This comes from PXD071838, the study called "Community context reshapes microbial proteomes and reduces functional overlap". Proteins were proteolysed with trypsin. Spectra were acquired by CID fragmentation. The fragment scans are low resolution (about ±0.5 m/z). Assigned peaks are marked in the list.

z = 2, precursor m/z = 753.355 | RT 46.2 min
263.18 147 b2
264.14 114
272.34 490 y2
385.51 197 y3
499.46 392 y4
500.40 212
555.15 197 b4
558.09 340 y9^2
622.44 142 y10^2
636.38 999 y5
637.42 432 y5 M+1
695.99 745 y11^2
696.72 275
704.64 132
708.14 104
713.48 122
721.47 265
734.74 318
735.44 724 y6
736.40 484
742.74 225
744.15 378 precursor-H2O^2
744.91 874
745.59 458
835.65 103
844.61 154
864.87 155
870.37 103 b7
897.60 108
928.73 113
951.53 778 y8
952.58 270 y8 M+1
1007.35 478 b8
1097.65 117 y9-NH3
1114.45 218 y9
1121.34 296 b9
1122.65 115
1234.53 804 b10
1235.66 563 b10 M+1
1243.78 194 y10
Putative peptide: DFEYSEVHNIPR
P(correct): 99%
Chemical formula: C67H96N18O22; Source protein: Leucine--tRNA ligase (leuS, A0A1M6BID4); Location: 347-358; Protein's organism: Butyrivibrio fibrisolvens; Precursor neutral mass: 1504.695 Da; Order not fixed by the main ion series: S5-E6, P11-R12